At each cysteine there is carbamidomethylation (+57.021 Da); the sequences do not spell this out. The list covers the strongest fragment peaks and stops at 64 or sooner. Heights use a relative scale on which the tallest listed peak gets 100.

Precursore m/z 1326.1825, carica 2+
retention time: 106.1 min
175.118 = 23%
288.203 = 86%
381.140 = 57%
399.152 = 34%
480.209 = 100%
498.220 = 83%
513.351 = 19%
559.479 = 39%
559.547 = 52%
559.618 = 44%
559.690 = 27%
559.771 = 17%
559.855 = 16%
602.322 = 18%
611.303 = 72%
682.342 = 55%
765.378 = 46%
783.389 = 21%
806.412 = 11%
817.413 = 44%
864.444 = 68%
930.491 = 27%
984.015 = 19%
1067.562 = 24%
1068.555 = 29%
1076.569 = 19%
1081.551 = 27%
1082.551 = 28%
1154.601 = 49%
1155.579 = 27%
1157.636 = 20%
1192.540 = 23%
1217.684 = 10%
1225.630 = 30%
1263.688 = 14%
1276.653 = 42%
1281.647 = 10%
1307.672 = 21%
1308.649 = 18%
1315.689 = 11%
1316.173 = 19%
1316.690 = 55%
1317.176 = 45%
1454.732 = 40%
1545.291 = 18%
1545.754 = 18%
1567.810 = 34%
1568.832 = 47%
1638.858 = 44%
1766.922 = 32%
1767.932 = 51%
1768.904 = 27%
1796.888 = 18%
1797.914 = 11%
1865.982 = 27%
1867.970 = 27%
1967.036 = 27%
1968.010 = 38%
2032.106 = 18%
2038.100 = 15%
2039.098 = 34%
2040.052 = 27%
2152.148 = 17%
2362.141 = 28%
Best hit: (ac)-EETVLATVQALQTASHLSQQADLR, probability 99%
Mods: acetylation on the N-terminus; Matched intensity: 34%; Backbone bonds with an ion: 15 of 23; Protein: Dolichyl-diphosphooligosaccharide--protein glycosyltransferase subunit 2 (RPN2, P04844); Organism: Homo sapiens; Residues whose order the peaks leave open: E1-L5, Q12-T13, S18-Q19, Q20-D22
Ion assignments: y1 = 175.118, y2 = 288.203, y5 = 602.322, y7 = 817.413, y8 = 930.491, y18 2+ = 984.015, y9 = 1067.562, y10 = 1154.601, y11 = 1225.630, b12-H2O = 1307.672, b12-NH3 = 1308.649, precursor-H2O 2+ = 1317.176, y13 = 1454.732, y14 = 1567.810, y15 = 1638.858, y16 = 1766.922, y16 isotope = 1767.932, y17 = 1865.982, y18 = 1967.036, y19 = 2038.100, y19 isotope = 2039.098

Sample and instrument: Source organism: Homo sapiens. Sample details: strain: NB4; material: cells; medium: RPMI-1640; method: label-free nanoLC-MS/MS, Q Exactive, Top10 HCD. Cleavage enzyme: trypsin. The fragmentation method was HCD.